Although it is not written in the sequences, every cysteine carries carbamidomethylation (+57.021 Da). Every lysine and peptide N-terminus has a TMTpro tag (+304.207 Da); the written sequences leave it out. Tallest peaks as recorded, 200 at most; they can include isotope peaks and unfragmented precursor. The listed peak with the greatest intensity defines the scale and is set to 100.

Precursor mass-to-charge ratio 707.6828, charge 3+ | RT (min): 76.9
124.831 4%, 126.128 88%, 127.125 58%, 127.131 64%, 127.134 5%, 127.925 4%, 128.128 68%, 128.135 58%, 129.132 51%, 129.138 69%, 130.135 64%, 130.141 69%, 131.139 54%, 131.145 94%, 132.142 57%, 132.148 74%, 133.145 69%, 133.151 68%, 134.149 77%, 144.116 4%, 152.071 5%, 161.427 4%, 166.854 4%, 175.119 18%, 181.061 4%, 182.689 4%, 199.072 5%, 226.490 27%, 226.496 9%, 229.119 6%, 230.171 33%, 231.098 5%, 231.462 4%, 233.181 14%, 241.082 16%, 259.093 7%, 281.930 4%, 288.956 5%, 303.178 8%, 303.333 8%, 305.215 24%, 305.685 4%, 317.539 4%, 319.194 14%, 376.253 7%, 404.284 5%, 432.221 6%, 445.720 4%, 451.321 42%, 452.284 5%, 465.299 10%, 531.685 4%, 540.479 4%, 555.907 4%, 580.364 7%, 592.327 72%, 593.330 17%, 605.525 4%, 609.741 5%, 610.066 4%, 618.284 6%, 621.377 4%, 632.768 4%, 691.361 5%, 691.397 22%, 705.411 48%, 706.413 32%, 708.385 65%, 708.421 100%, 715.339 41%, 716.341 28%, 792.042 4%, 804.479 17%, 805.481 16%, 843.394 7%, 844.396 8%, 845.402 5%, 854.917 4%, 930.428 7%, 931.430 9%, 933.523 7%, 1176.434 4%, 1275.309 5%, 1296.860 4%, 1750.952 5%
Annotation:
mz,ion
126.128,tag reporter
127.125,tag reporter
127.131,tag reporter
127.134,tag reporter
128.128,tag reporter
128.135,tag reporter
129.132,tag reporter
129.138,tag reporter
130.135,tag reporter
130.141,tag reporter
131.139,tag reporter
131.145,tag reporter
132.142,tag reporter
132.148,tag reporter
133.145,tag reporter
133.151,tag reporter
134.149,tag reporter
175.119,y1
303.178,y2
305.215,cleaved tag
376.253,b1
432.221,y3
592.327,b3
593.330,b3 13C
618.284,y5
705.411,b4
706.413,b4 13C
715.339,y6
716.341,y6 13C
804.479,b5
805.481,b5 13C
843.394,y8
844.396,y8 13C
845.402,y8 13C2
930.428,y9
933.523,b6
Best hit: ATDIVEEESGAPGEEQR, probability 0.99
PTMs: only the fixed ones
Chemical formula: C81[13C]7H142N22[15N]2O36
Explained intensity: 73%
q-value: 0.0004
From protein: Pre-mRNA-splicing factor ATP-dependent RNA helicase DHX16 (Dhx16, A0A9K3Y7B8)
Protein positions: 313-329
Stretches of unproven order: T2-D3, G10-A11, G13-E14

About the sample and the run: The biological material was derived from Rattus norvegicus. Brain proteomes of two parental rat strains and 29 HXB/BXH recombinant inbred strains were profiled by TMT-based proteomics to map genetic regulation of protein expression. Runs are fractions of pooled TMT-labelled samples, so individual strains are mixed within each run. Sample details: material: whole brain. For digestion, trypsin was used. Acquisition details: instrument Orbitrap Fusion, fragmentation HCD.